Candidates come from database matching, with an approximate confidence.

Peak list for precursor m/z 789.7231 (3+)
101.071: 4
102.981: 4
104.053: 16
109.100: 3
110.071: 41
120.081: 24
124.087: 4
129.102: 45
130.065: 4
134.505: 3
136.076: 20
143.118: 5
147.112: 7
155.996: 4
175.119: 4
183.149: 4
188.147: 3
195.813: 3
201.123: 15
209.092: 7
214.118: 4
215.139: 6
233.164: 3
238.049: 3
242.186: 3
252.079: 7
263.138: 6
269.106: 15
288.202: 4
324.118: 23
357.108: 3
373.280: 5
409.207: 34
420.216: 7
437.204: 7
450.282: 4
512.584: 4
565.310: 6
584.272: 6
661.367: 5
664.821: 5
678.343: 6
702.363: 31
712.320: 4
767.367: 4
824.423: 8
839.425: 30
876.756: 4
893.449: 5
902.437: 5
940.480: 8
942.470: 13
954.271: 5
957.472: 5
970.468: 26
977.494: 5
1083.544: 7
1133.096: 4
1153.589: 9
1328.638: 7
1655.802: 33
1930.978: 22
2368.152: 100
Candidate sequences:
1. [Gln->pyro-Glu]-QPDLFKDIVNMLMHHDRFK, 0.90
Molecular formula: C107H163N29O28S2; Precursor error: -8.0 ppm; Matched intensity: 60%; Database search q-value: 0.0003; Observed mass: 2366.147 Da; Stretches of unproven order: Q1-P2, D7-I8, R17-F18
Peak labels: 101.071 = immonium Q | 104.053 = immonium M | 110.071 = immonium H | 120.081 = immonium F | 129.102 = y1-H2O | 147.112 = y1 | 209.092 = b2 | 214.118 = int. VN | 269.106 = int. MH | 324.118 = b3 | 409.207 = a4 | 420.216 = y6++ | 437.204 = b4 | 450.282 = y3 | 565.310 = y4 | 584.272 = b5 | 664.821 = y10++ | 702.363 = y5 | 839.425 = y6 | 940.480 = b8 | 957.472 = y15-NH3++ | 970.468 = y7 | 1083.544 = y8 | 1153.589 = b10 | 1328.638 = y10 | 1655.802 = y13 | 1930.978 = y15

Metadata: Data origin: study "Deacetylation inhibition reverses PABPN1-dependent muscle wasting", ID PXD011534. The sample originates from Mus musculus. Sample conditions: genotype: PABPN1 knockdown (shRNA); extract: acetyl-lysine peptide enrichment. Protein cleavage by trypsin. Acquisition was done on Q Exactive.